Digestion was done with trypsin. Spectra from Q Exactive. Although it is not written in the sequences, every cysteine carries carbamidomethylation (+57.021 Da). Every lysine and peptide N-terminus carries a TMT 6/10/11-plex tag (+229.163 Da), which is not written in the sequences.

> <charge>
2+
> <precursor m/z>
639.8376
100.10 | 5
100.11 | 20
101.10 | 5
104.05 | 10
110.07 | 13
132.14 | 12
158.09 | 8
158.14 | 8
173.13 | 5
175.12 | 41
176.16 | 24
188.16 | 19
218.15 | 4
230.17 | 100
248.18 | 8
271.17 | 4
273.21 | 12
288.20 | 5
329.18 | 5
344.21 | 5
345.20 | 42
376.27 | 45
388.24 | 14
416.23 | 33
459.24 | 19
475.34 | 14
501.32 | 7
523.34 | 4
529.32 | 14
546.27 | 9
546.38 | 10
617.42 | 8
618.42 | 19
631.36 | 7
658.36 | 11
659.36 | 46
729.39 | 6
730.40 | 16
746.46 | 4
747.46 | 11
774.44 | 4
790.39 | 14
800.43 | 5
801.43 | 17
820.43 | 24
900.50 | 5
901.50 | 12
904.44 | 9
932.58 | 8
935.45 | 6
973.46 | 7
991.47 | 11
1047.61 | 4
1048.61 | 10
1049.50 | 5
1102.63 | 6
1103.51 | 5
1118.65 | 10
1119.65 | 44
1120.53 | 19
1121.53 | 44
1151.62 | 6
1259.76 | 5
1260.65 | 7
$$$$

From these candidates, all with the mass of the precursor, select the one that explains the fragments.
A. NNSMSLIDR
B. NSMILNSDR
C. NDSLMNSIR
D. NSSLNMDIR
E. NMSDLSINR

Answer: C

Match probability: 99%
Fragment ions:
mz,ion
230.17,tag ion
659.36,b4
175.12,y1
820.43,y7
459.24,b2
790.39,b5
991.47,b7
104.05,immonium M
904.44,b6
546.27,b3
158.09,y1-NH3
973.46,b7-H2O
935.45,y8
344.21,b1
288.20,y2
271.17,y2-NH3